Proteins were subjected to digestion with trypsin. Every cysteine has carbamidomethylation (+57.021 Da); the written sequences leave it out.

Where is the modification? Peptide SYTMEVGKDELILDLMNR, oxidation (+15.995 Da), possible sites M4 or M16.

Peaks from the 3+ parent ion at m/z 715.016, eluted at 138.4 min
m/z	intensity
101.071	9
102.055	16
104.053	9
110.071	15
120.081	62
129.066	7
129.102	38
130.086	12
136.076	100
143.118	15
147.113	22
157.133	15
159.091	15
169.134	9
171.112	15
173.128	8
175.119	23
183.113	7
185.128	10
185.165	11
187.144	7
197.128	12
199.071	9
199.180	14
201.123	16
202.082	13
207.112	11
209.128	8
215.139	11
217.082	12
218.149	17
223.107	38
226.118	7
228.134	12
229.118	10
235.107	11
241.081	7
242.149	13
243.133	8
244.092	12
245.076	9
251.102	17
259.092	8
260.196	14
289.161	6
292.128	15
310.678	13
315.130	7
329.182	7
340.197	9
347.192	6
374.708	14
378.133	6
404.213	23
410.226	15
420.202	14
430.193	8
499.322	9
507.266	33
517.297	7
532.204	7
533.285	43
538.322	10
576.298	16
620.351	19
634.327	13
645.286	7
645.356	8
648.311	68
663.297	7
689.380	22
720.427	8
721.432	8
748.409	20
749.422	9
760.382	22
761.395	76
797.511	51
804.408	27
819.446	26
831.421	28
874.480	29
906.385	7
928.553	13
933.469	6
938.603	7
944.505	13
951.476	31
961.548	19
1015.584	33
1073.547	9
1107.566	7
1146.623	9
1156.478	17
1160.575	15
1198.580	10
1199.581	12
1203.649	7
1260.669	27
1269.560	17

Position of the modification: M4. Written out: SYTM[Oxidation]EVGKDELILDLMNR. What is seen for y4 at 533.285, y5 at 648.311 and y6 at 761.395 fits M4 and does not fit M16.

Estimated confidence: very high, 99%
Explained peaks: [(175.119, "y1"), (289.161, "y2"), (420.202, "y3"), (533.285, "y4"), (648.311, "y5"), (761.395, "y6"), (874.480, "y7"), (251.102, "b2"), (1156.478, "b10"), (1269.560, "b11"), (663.297, "b6-CH4SO"), (223.107, "a2"), (378.133, "int. TM[Oxidation]E"), (430.193, "int. GKDE"), (102.055, "imm(E)"), (104.053, "imm(M)"), (136.076, "imm(Y)")]
Apparently also in the isolation window: VAGGMSMPVEVILK (2+), giving y1 147.113, b2 171.112, b3 228.134, y2 260.196, y7 797.511, y8 928.553, y9 1015.584, y10 1146.623, y11 1203.649, y12 1260.669